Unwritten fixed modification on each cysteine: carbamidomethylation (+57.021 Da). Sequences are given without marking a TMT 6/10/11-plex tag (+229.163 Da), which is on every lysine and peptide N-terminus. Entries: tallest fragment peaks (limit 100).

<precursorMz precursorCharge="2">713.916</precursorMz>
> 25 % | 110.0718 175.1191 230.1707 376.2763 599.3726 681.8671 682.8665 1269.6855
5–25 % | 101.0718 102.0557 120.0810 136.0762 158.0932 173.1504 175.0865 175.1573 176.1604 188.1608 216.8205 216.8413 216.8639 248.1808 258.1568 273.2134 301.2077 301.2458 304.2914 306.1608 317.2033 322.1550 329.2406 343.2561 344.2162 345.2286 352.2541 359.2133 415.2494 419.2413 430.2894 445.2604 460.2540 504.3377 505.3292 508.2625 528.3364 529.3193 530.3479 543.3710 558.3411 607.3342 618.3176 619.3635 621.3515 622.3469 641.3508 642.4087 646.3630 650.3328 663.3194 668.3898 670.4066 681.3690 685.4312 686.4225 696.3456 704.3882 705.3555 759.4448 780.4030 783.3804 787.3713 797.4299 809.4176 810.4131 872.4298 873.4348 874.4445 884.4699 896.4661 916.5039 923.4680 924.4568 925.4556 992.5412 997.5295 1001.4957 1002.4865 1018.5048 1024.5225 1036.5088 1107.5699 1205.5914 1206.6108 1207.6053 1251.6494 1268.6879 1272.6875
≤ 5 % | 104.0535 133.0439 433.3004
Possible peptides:
1. SIISEYEK, fairly confident
Modified residues: only the fixed ones
Molecular formula: C59[13C]8H109N11[15N]2O20
Calculated monoisotopic mass: 1425.8121 Da
Intensity explained: 19%
Cleavages seen: 6 of 7
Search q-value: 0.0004
Protein match: RPA-interacting protein (Rpain, Q4G2Y1)
Organism: Rattus norvegicus
Observed mass: 1425.817 Da
Order taken from the database: Y6-E7
Labelled peaks:
ion	m/z
imm E	102.0557
imm Y	136.0762
whole tag	230.1707
b1	317.2033
y1	376.2763
b2	430.2894
b3	543.3710
y3	668.3898
b5	759.4448
y4-NH3	780.4030
y4	797.4299
y5	884.4699
y6	997.5295

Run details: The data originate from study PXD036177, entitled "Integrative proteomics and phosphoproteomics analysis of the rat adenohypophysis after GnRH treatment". Sample source (organism): Rattus norvegicus. Sample conditions: material: adenohypophysis; multiplexed conditions: negative control and GnRH (gonadorelin) treated. Enzyme: trypsin. The mass spectrometer used was Q Exactive HF, with HCD as the fragmentation method.